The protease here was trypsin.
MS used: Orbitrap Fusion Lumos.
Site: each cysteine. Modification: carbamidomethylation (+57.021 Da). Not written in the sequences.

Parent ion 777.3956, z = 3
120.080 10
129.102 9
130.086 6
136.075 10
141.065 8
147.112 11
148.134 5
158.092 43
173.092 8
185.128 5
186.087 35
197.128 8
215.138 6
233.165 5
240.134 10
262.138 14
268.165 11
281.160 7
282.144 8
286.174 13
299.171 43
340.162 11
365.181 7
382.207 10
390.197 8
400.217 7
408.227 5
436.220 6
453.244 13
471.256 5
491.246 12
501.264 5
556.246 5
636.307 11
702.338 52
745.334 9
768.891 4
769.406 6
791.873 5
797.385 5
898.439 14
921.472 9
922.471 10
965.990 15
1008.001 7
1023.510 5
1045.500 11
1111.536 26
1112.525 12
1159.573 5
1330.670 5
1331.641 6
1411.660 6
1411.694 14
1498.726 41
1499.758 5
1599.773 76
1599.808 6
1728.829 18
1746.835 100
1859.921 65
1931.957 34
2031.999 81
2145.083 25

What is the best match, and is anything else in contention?
NALTALFTSSGRPPSQPNTQDK (confidence 0.99)

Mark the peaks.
{"y16": 1746.835, "y19": 2031.999, "y15": 1599.773, "y17": 1859.921, "y6": 702.338, "b3": 299.171, "a2": 158.092, "y14": 1498.726, "b2": 186.087, "y10": 1111.536, "y20": 2145.083, "y16-H2O": 1728.829, "y18++": 965.990, "y13": 1411.694, "y2": 262.138, "b5-H2O": 453.244, "internal ALT": 286.174, "y4": 491.246, "internal QPN": 340.162, "internal ALT-H2O": 268.165, "y1": 147.112, "F immonium": 120.080, "b4-H2O": 382.207, "y17-H2O++": 921.472, "y1-H2O": 129.102, "y3": 390.197, "internal LT-H2O": 197.128, "b3-NH3": 282.144, "internal TA": 173.092, "b3-H2O": 281.160, "b4": 400.217, "y19-NH3++": 1008.001, "y1-NH3": 130.086, "internal LT": 215.138, "internal AL": 185.128, "y15-NH3++": 791.873, "b5": 471.256}

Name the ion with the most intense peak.
The m/z 1746.835 peak is y16, meaning the last 16 residues (FTSSGRPPSQPNTQDK), charge 1+.